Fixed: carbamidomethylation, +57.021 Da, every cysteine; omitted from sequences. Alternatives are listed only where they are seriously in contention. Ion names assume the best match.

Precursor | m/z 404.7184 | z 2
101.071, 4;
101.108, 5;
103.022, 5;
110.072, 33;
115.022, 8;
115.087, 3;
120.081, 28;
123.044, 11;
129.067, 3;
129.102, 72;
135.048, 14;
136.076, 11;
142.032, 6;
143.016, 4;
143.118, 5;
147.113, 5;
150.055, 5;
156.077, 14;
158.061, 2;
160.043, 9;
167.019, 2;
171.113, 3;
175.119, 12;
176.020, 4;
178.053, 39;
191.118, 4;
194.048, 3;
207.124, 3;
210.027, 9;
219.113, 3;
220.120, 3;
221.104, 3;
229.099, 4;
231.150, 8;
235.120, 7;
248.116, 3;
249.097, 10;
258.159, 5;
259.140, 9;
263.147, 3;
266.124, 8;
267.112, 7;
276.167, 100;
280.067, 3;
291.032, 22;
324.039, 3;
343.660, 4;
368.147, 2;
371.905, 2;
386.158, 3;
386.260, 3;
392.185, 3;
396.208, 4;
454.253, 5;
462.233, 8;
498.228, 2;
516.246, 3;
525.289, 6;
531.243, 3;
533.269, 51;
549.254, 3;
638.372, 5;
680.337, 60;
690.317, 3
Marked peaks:
- 101.108: a(1)
- 120.081: imm F
- 175.119: y(1)
- 191.118: int(FA-CO)
- 219.113: int(FA)
- 258.159: b(2)-H2O
- 259.140: b(2)-NH3
- 276.167: b(2)
- 396.208: prec-NH3++
- 462.233: y(4)
- 516.246: b(5)-NH3
- 533.269: b(5)
- 680.337: y(6)
Sequence: KFAADTR
Est. probability: 99%
Formula: C35H57N11O11
Calculated monoisotopic mass: 807.4239 Da
Mass error: -2.0 ppm
Intensity explained: 42%
Bonds covered: 5 of 6
Order not shown by the fragments: A4-D5

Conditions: The protease here was trypsin. These are HCD spectra acquired on Q Exactive.